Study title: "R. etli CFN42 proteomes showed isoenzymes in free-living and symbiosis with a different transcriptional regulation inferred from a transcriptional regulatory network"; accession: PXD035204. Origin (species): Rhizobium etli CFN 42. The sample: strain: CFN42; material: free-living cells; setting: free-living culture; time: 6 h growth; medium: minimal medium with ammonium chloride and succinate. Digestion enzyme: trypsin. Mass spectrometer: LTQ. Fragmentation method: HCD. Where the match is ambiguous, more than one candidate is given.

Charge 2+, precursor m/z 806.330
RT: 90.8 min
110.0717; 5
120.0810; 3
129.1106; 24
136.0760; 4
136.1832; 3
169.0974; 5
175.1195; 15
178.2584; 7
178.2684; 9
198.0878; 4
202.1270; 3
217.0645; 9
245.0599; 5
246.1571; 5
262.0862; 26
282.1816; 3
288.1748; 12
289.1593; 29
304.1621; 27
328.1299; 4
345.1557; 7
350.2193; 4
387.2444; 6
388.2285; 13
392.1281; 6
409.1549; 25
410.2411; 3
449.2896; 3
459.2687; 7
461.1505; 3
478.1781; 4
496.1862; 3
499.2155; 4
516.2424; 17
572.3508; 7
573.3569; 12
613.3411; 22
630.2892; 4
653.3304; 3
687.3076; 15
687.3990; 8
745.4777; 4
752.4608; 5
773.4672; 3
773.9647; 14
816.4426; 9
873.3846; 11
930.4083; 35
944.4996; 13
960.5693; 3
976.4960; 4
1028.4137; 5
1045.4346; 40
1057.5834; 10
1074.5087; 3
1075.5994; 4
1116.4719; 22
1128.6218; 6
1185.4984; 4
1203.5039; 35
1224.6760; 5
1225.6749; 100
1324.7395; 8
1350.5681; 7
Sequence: M(ox)NFSAN(deam)GWGNPDER 99%
Mods: oxidation on M1 and deamidation on N6; Theoretical neutral mass: 1610.6420 Da; Explained intensity: 45%; Bonds covered: 11 of 13; Precursor neutral mass: 1610.645 Da
Fragment annotation:
m/z 120.0810: imm F
m/z 175.1195: y1
m/z 198.0878: b2-CH4SO
m/z 245.0599: b2-NH3
m/z 262.0862: b2
m/z 304.1621: y2
m/z 345.1557: b3-CH4SO
m/z 392.1281: b3-NH3
m/z 409.1549: b3
m/z 478.1781: b4-H2O
m/z 496.1862: b4
m/z 499.2155: y4-NH3
m/z 516.2424: y4
m/z 630.2892: y5
m/z 687.3076: y6
m/z 873.3846: y7
m/z 930.4083: y8
m/z 1028.4137: y9-NH3
m/z 1045.4346: y9
m/z 1116.4719: y10
m/z 1185.4984: y11-H2O
m/z 1203.5039: y11
m/z 1350.5681: y12